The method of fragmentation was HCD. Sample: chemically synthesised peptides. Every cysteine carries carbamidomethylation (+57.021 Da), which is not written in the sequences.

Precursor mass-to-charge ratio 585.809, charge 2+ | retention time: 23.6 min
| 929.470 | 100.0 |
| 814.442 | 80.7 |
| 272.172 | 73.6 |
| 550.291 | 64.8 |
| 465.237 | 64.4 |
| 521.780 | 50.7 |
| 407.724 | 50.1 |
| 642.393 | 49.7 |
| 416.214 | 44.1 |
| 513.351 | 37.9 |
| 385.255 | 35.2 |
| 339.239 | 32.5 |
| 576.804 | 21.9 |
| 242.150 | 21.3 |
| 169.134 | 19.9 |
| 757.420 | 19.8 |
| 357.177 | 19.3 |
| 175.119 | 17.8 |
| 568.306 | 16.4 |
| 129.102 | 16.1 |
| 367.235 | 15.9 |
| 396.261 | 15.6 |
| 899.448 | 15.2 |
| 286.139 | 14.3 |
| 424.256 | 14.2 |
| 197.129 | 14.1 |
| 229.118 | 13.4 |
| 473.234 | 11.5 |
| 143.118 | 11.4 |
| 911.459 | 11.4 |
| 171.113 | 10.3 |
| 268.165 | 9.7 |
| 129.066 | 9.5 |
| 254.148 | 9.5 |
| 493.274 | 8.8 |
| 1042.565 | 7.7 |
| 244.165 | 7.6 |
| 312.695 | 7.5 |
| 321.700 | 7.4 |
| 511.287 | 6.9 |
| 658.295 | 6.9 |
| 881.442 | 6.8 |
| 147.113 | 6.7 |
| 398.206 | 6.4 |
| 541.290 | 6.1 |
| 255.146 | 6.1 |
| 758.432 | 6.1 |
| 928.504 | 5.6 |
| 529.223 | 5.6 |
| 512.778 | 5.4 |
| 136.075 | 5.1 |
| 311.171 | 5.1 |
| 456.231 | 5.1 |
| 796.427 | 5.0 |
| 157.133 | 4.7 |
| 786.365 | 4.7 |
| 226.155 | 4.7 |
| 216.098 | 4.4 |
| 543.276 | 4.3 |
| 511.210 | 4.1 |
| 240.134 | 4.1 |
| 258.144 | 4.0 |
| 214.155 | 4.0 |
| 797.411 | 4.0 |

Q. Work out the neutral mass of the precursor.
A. That works out to 1169.603 Da: (m/z − 1.00728) × 2.

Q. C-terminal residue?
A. R, arginine.

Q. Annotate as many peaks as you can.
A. y1 (175.119), y2 (272.172), y3 (385.255), y4 (513.351), y5 (642.393), y5++ (321.700), y6 (757.420), y7 (814.442), y7++ (407.724), y8 (929.470), y8++ (465.237), y9++ (521.780), y10++ (550.291), b2 (129.066), b3 (242.150), b4 (357.177), b6 (529.223), b8 (786.365), b9 (899.448), y2-NH3 (255.146), y5-H2O++ (312.695), y7-H2O (796.427), y7-NH3 (797.411), y8-H2O (911.459), y8-H2O++ (456.231), y9-H2O++ (512.778), y10-H2O++ (541.290), b6-H2O (511.210), b9-H2O (881.442), a3 (214.155), precursor-H2O++ (576.804), GL-CO internal (143.118), GL internal (171.113), LD internal (229.118), EK-H2O internal (240.134), EK internal (258.144), GLD internal (286.139), KLP internal (339.239)

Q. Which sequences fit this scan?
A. AGLDGDEKLPR
Confidence: very strong

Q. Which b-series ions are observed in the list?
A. b2, b3, b4, b6, b8 and b9.

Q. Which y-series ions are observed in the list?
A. y1, y2, y3, y4, y5, y6, y7, y8, y9 and y10.

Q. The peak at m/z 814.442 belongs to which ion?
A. m/z 814.442 is due to y7, that is, the last 7 residues (GDEKLPR), charge 1+.